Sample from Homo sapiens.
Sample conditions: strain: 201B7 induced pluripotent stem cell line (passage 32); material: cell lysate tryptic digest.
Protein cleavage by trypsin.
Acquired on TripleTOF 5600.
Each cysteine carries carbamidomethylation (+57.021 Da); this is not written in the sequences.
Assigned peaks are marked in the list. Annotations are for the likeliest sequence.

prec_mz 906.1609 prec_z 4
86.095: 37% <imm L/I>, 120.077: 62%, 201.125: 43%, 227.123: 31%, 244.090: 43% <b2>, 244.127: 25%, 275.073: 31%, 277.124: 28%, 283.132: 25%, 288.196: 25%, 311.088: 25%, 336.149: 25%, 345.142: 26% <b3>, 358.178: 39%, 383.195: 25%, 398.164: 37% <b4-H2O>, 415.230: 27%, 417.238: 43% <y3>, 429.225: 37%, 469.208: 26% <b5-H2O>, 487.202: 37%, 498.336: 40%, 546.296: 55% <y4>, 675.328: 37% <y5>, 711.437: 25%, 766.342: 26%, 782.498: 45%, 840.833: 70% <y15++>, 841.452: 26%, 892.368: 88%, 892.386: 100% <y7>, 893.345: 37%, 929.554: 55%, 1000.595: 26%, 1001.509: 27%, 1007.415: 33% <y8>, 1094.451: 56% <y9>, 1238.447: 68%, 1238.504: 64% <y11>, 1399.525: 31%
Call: DQTAALLNSAGLGAADLFVLPANCGSSDGCEELER, fairly high
Elemental formula: C150H241N43O57S2; Theoretical neutral mass: 3620.6723 Da; Mass error: -15.9 ppm; Share of listed intensity explained: 39%; Cleavages seen: 10 of 34; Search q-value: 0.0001; From protein: Immunity-related GTPase family Q protein (IRGQ, Q8WZA9); Precursor neutral mass: 3620.614 Da